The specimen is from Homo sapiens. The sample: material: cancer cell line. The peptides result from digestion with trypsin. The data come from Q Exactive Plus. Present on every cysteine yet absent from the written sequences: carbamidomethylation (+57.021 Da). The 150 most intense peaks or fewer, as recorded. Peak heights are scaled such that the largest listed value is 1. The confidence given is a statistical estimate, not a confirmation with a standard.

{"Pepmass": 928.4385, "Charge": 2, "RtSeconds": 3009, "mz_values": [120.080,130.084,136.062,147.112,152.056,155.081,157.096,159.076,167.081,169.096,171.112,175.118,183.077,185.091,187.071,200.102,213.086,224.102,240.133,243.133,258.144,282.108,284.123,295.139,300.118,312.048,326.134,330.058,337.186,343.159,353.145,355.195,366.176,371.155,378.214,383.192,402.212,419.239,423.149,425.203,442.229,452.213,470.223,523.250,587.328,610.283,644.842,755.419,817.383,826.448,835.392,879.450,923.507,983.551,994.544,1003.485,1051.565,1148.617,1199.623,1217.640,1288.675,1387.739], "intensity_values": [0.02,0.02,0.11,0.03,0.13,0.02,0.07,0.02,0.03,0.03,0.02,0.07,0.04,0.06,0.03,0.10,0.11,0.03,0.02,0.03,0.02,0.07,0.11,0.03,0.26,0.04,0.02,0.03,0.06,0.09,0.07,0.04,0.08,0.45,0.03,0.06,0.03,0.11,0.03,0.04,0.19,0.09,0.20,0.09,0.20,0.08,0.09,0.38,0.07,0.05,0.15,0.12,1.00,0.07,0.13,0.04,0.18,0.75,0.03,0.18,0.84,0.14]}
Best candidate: SPDAVAS[Phospho]PGAPAPAPAPFR - near certain
Mods: phosphorylation on S7 | Theoretical neutral mass: 1854.8666 Da | Share of listed intensity explained: 87% | Source protein: Homeobox protein unc-4 homolog (UNCX, A6NJT0) | Organism: Homo sapiens
Peak identities: 120.080 is F immonium, 155.081 is PG internal, 157.096 is a2, 159.076 is DA-CO internal, 167.081 is b2-H2O, 169.096 is AP internal, 171.112 is AV internal, 175.118 is y1, 185.091 is b2, 187.071 is DA internal, 213.086 is PD internal, 240.133 is APA internal, 282.108 is b3-H2O, 284.123 is PDA internal, 300.118 is b3, 337.186 is APAP internal, 343.159 is a4, 353.145 is b4-H2O, 371.155 is b4, 383.192 is PDAV internal, 402.212 is y3-NH3, 419.239 is y3, 442.229 is a5, 452.213 is b5-H2O, 470.223 is b5, 523.250 is b6-H2O, 587.328 is y5, 610.283 is b7-H3PO4, 644.842 is y14-H3PO4++, 755.419 is y7, 826.448 is y8, 835.392 is b10-H3PO4, 879.450 is parent-H3PO4++, 923.507 is y9, 994.544 is y10, 1003.485 is b12-H3PO4, 1051.565 is y11, 1148.617 is y12, 1217.640 is y13-H3PO4, 1288.675 is y14-H3PO4, 1387.739 is y15-H3PO4